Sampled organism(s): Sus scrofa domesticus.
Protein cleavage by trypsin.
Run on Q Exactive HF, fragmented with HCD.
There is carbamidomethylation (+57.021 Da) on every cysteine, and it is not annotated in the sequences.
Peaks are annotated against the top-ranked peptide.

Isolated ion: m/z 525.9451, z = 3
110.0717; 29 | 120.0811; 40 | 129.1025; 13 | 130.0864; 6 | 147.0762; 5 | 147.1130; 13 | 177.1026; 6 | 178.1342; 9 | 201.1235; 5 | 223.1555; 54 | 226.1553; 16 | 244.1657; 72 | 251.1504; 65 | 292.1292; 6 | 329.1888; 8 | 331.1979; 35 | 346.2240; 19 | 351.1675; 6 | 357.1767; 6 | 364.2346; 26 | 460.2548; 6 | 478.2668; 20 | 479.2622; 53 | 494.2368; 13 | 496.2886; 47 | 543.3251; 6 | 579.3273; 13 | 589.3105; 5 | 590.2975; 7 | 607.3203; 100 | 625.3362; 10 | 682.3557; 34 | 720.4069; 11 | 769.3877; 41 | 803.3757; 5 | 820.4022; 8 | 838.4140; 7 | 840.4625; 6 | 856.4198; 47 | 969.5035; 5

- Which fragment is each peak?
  {"y1": 147.1130, "y2": 244.1657, "y3": 331.1979, "y4": 478.2668, "y5": 625.3362, "y6": 682.3557, "y7": 769.3877, "y8": 856.4198, "y9": 969.5035, "b2": 251.1504, "b3": 364.2346, "b4": 479.2622, "b5": 607.3203, "b6": 720.4069, "y1-H2O": 129.1025, "y1-NH3": 130.0864, "y2-H2O": 226.1553, "y4-H2O": 460.2548, "y8-H2O": 838.4140, "b3-H2O": 346.2240, "b5-H2O": 589.3105, "b5-NH3": 590.2975, "a2": 223.1555, "a5": 579.3273, "internal LS": 201.1235, "internal SGF": 292.1292, "internal IDQ": 357.1767, "imm(H)": 110.0717, "imm(F)": 120.0811}

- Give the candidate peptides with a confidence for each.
  HIIDQLSSGFFSPK
Chance of being right: 0.99

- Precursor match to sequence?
  From the calculated m/z, 525.9437, an error of +2.6 ppm follows.

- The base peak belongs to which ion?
  You are looking at b5 at m/z 607.3203, which corresponds to the first 5 residues (HIIDQ), charge 1+.